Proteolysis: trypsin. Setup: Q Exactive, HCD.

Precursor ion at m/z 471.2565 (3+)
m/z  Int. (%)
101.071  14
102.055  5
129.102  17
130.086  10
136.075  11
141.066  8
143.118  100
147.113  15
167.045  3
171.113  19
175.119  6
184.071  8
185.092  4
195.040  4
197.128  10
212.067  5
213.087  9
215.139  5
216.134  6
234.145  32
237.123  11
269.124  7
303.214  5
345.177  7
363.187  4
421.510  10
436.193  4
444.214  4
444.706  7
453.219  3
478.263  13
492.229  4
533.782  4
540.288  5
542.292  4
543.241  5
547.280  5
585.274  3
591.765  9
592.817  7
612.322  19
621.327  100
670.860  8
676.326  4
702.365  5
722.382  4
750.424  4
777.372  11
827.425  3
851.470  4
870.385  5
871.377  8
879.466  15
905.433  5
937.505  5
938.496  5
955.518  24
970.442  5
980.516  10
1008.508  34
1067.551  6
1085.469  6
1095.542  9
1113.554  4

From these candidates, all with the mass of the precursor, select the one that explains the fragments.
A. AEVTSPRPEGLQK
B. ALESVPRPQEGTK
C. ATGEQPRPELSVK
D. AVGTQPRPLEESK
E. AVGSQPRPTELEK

Candidate D. How many b and y ions does each candidate match? 2 for A, 2 for B, 3 for C, 12 for D and 6 for E.

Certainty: 0.99
Annotation: 147.113 = y1; 234.145 = y2; 363.187 = y3; 492.229 = y4; 702.365 = y6; 955.518 = y8; 478.263 = y8++; 542.292 = y9++; 592.817 = y10++; 621.327 = y11++; 670.860 = y12++; 171.113 = b2; 129.102 = y1-H2O; 130.086 = y1-NH3; 216.134 = y2-H2O; 345.177 = y3-H2O; 937.505 = y8-H2O; 938.496 = y8-NH3; 533.782 = y9-NH3++; 612.322 = y11-H2O++; 143.118 = a2; 722.382 = int(PRPLEE); 101.071 = immonium Q; 102.055 = immonium E
Likely interfering peptide: ELTYQTEEDRK (3+), giving 303.214 = y2; 547.280 = y4; 676.326 = y5; 777.372 = y6; 905.433 = y7